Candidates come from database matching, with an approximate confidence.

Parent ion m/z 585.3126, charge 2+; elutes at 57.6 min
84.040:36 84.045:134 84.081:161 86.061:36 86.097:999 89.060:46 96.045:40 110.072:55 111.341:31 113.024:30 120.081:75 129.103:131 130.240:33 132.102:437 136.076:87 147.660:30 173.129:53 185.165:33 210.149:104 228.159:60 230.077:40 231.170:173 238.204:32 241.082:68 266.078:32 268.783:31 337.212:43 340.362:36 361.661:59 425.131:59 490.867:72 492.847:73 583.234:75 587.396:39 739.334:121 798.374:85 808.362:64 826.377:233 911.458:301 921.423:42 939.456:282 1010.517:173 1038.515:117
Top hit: (-17.03)-QEDNLRSLVL
Match probability: 55%
Alternatives: VTSAHDQSLVL (confidence 45%)
Different peptides fit this precursor.
Matched peaks under the best match: 86.097 L/I immonium; 132.102 y1; 911.458 a8; 939.456 b8; 826.377 b7; 231.170 y2; 84.045 a1; 739.334 b6; 1038.515 b9; 798.374 a7; 583.234 b5; 241.082 b2; 808.362 b7-H2O; 361.661 b6-NH3^2+; 230.077 internal DN; 587.396 y5

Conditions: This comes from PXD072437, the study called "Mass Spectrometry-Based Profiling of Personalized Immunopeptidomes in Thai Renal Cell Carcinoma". The sample originates from Homo sapiens. Experimental condition: material: kidney tumour tissue; clinical group: renal cell carcinoma; extract: HLA class I immunopeptides (W6/32 immunoprecipitation); fraction: 5. Prep note: protease digestion skipped. Spectra from Q Exactive HF.